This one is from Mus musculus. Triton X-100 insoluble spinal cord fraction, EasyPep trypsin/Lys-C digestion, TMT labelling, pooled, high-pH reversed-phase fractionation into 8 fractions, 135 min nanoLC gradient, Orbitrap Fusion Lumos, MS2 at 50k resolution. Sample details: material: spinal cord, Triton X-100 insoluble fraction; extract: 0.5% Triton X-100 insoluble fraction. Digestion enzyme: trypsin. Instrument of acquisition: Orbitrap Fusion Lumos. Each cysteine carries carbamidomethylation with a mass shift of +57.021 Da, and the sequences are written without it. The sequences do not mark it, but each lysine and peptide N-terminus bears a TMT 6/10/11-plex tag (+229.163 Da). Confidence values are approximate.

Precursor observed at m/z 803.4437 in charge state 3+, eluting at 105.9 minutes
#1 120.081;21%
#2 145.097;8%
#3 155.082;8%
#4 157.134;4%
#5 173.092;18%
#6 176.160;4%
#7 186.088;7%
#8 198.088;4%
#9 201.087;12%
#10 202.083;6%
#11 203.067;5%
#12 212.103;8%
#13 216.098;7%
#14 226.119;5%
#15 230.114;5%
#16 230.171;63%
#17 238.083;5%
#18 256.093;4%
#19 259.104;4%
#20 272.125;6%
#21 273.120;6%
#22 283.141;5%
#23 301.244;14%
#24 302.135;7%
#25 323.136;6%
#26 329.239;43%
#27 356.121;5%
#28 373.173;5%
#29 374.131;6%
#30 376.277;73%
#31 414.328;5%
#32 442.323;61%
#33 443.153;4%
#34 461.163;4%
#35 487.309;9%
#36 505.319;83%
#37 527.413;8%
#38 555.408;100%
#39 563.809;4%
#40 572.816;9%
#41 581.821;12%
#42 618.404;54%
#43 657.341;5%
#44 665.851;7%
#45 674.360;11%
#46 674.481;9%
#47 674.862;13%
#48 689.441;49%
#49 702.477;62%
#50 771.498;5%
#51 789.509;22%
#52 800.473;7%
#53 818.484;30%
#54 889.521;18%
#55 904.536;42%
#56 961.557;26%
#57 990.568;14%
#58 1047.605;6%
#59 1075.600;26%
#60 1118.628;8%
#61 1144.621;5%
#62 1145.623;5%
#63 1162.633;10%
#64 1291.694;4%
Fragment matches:
m/z 376.277: y1
m/z 505.319: y2
m/z 618.404: y3
m/z 689.441: y4
m/z 818.484: y5
m/z 889.521: y6
m/z 990.568: y7
m/z 1118.628: y9
m/z 329.239: b1
m/z 442.323: b2
m/z 555.408: b3
m/z 702.477: b4
m/z 789.509: b5
m/z 904.536: b6
m/z 961.557: b7
m/z 1075.600: b8
m/z 1162.633: b9
m/z 487.309: y2-H2O
m/z 800.473: y5-H2O
m/z 771.498: b5-H2O
m/z 1144.621: b9-H2O
m/z 301.244: a1
m/z 414.328: a2
m/z 527.413: a3
m/z 674.481: a4
m/z 1047.605: a8
m/z 145.097: internal AT-CO
m/z 155.082: internal AT-H2O
m/z 173.092: internal AT
m/z 186.088: internal QG
m/z 198.088: internal SQ-H2O
m/z 201.087: internal AE
m/z 202.083: internal NS
m/z 203.067: internal SD
m/z 212.103: internal GAT-H2O
m/z 216.098: internal SQ
m/z 230.114: internal GAT
m/z 259.104: internal GNS
m/z 272.125: internal AEA
m/z 273.120: internal SQG
m/z 302.135: internal TAE
m/z 373.173: internal ATAE
m/z 374.131: internal SDGN
m/z 120.081: imm(F)
m/z 230.171: tag ion
m/z 1145.623: b9-H2O M+1
Interpretation: VLLFSDGNSQGATAEAIEK - 99%
Mods: only the fixed ones
Chemical formula: C100[13C]8H176N24[15N]2O35
Calculated monoisotopic mass: 2407.3000 Da
Mass error: +3.8 ppm
Bonds covered: 17 of 18
Protein: Collagen alpha-1(VI) chain (Col6a1, Q04857)
Protein's organism: Mus musculus
Precursor neutral mass: 2407.309 Da